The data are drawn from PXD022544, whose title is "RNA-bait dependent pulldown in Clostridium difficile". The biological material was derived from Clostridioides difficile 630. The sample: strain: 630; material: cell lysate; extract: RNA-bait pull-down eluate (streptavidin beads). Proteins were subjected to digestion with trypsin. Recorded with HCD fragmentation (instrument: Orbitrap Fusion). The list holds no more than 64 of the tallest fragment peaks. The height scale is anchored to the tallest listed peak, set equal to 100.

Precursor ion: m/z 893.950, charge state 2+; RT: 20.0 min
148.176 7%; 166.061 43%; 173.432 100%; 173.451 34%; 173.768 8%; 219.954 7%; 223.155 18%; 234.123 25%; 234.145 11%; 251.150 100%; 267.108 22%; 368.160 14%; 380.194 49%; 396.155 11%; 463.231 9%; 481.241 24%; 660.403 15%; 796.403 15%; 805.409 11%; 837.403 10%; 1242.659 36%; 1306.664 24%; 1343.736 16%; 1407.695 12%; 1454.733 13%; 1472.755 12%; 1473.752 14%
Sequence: IHETPSLEKM[Oxidation]EELSK (90%)
Chemical formula: C76H127N19O28S | Calculated monoisotopic mass: 1785.8819 Da | Intensity explained: 52% | Backbone bonds with an ion: 5 of 14 | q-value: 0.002 | Protein match: Ribonuclease R (rnr, Q185A2) | Position in protein: 473-487 | Species: Clostridioides difficile | Observed mass: 1785.885 Da
Fragment matches:
  234.145 y(2)
  1306.664 y(11)
  1407.695 y(12)
  837.403 y(14)(2+)
  251.150 b(2)
  380.194 b(3)
  481.241 b(4)
  1242.659 y(11)-CH4SO
  1472.755 y(13)-CH4SO
  805.409 y(14)-CH4SO(2+)
  463.231 b(4)-H2O
  223.155 a(2)
  368.160 internal HET
  1473.752 y(13)-CH4SO+i